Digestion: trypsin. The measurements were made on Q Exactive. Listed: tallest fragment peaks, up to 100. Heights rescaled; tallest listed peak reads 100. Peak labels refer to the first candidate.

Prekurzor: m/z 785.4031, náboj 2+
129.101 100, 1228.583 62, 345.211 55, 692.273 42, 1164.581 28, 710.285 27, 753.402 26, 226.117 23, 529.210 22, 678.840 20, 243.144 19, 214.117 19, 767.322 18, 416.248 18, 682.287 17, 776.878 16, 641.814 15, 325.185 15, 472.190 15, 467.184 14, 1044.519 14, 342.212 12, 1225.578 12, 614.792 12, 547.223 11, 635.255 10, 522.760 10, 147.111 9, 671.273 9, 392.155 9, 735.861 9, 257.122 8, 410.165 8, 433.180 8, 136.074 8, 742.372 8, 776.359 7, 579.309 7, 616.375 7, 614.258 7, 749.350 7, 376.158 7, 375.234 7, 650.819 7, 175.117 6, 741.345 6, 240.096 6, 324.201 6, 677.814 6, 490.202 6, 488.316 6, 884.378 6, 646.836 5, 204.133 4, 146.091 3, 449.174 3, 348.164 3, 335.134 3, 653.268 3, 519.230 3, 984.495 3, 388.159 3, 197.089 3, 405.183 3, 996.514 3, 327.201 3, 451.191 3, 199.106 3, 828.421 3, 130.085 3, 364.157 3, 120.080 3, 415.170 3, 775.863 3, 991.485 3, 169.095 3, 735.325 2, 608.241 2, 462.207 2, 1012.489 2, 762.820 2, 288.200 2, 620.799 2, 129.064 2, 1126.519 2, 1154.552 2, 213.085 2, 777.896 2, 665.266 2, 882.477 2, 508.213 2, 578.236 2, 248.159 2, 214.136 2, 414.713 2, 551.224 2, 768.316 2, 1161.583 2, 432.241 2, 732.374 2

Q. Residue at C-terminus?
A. Residue: lysine (K).

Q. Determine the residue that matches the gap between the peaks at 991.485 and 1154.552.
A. The gap amounts to 163.067; the matching residue is tyrosine (Y) at residue mass 163.063.

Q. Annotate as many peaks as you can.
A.
y1 +K: 147.111
y2 +T: 248.159
y3 +P: 345.211
y4 +A: 416.248
y5 +Y: 579.309
y6 +Y: 742.372
y8 +EL: 984.495
y10 +PM(ox): 1228.583
y10 2+: 614.792
y11 2+ +K: 678.840
y12 2+ +N: 735.861
b2 +VN: 214.117
b3 +K: 342.212
b7: 828.421
b7 2+: 414.713
b8 +Y: 991.485
b9 +Y: 1154.552
b10 +A: 1225.578
y1-H2O: 129.101
y1-NH3: 130.085
y3-H2O: 327.201
y10-CH4SO: 1164.581
b2-NH3: 197.089
b3-H2O: 324.201
b3-NH3: 325.185
b10-CH4SO: 1161.583
prec-CH4SO 2+: 753.402
prec-NH3 2+: 776.878
imm(Y): 136.074

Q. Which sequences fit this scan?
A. {"VNKPM(ox)ELYYAPTK": "fairly high, 90%"}

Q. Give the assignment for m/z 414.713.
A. The ion b7 2+ accounts for m/z 414.713: the first 7 residues (VNKPMEL), charge 2+.

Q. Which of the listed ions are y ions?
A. y1, y2, y3, y4, y5, y6, y8, y10, y11 and y12.

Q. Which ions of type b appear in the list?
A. b2, b3, b7, b8, b9 and b10.

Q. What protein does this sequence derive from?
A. E3 ubiquitin-protein ligase RING2 (RNF2, Q99496), residues 321 to 333.